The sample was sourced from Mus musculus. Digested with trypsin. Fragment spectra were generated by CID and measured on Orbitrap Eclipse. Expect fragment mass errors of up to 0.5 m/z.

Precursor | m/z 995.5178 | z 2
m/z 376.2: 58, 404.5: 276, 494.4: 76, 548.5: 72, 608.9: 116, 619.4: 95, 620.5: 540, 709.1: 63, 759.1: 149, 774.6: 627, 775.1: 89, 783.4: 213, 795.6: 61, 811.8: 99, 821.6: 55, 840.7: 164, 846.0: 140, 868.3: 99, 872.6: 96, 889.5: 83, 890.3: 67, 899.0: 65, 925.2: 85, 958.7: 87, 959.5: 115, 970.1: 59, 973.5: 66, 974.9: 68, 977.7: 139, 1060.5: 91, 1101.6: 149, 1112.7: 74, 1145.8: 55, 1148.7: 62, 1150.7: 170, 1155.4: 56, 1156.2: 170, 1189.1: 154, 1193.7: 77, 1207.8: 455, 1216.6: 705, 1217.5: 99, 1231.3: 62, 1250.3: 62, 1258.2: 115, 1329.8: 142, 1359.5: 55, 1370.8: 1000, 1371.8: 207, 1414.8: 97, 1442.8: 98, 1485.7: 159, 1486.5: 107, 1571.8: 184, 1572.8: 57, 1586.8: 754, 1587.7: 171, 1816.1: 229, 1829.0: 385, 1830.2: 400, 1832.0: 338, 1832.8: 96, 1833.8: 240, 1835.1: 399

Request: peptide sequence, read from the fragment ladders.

Precursor: m/z 995.5178; charge: 2+; neutral mass: 1989.021 Da.

From a start of water plus a proton (19.018), the y ions read from the C-terminal end:
y ion 548.5: +529.5 = tentatively K(+304.21) + P, order unknown
y ion 774.6: +226.1 = tentatively E + P, or L/I + L/I, order unknown
y ion 889.5: +114.9 = D
y ion 1150.7: +261.2 = tentatively C(+57.02) + T, or F + N, or M(+15.99) + N, order unknown
y ion 1207.8: +57.1 = G
y ion 1370.8: +163.0 = Y
y ion 1485.7: +114.9 = D
y ion 1586.8: +101.1 = T
Step from the last y ion to MH+: 403.2 = V with the terminal +304.21

The b ions, taken from the N-terminus, build up from a proton (1.007):
b1 404.5: +403.5 = V with the terminal +304.21
b3 620.5: +216.0 = tentatively D + T, or E + S, order unknown
b4 783.4: +162.9 = Y
b5 840.7: +57.3 = G
b7 1101.6: +260.9 = tentatively C(+57.02) + T, or F + N, or M(+15.99) + N, order unknown
b8 1216.6: +115.0 = D
b9 1329.8: +113.2 = L/I
b10 1442.8: +113.0 = L/I
b11 1571.8: +129.0 = E
b13 1816.1: +244.3 = tentatively D + E, or F + P, or L/I + M, or M(+15.99) + P, order unknown
Mass difference, last b ion to MH+ minus H2O: 155.9 = R

Putting the steps together: [TMTpro]-VTDYG{260.9}DLLE{244.3}R. This is not a full sequence. Leu and Ile weigh the same, so both are written L.

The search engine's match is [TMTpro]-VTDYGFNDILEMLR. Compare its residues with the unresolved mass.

260.9 = FN (calculated 261.111)
244.3 = ML (calculated 244.125)
Peptide mass: 1989.020 Da (calculated).

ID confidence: 0.99
Fragment ions:
376.2	a1
404.5	b1
548.5	y4
620.5	b3
774.6	y6
783.4	b4
840.7	b5
872.6	y7-NH3
889.5	y7
959.5	a6
1101.6	b7
1150.7	y9
1207.8	y10
1216.6	b8
1217.5	b8 isotope
1329.8	b9
1370.8	y11
1371.8	y11 isotope
1414.8	a10
1442.8	b10
1485.7	y12
1571.8	b11
1572.8	b11 isotope
1586.8	y13
1587.7	y13 isotope
1816.1	b13